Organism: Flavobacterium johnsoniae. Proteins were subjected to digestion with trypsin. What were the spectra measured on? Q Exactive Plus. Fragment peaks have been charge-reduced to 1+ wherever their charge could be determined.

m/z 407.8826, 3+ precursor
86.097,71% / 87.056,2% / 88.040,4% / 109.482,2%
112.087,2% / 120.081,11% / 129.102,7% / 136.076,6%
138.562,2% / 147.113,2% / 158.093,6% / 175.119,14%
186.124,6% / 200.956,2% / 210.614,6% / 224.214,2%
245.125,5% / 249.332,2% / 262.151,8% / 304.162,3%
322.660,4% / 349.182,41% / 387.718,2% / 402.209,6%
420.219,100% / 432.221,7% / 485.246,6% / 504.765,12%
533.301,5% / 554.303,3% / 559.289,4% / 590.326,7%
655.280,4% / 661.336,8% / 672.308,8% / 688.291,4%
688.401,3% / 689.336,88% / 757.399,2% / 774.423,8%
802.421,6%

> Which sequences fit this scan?
NVRDFGIASSR (0.99)

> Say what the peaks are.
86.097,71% imm. L/I / 87.056,2% a1 / 88.040,4% imm. D / 109.482,2% unknown
112.087,2% imm. R-NH3 / 120.081,11% imm. F / 129.102,7% unknown / 136.076,6% unknown
138.562,2% unknown / 147.113,2% unknown / 158.093,6% y1-NH3 / 175.119,14% y1
186.124,6% a2 / 200.956,2% unknown / 210.614,6% y4++ / 224.214,2% unknown
245.125,5% y2-NH3 / 249.332,2% unknown / 262.151,8% y2 / 304.162,3% unknown
322.660,4% unknown / 349.182,41% y3 / 387.718,2% unknown / 402.209,6% prec-NH3+++
420.219,100% y4 / 432.221,7% unknown / 485.246,6% b4 / 504.765,12% y9++
533.301,5% y5 / 554.303,3% y10++ / 559.289,4% unknown / 590.326,7% y6
655.280,4% unknown / 661.336,8% unknown / 672.308,8% b6-NH3 / 688.291,4% unknown
688.401,3% unknown / 689.336,88% b6 / 757.399,2% unknown / 774.423,8% a7
802.421,6% b7

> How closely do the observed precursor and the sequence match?
theoretical_mz=407.8827; error=-0.2 ppm.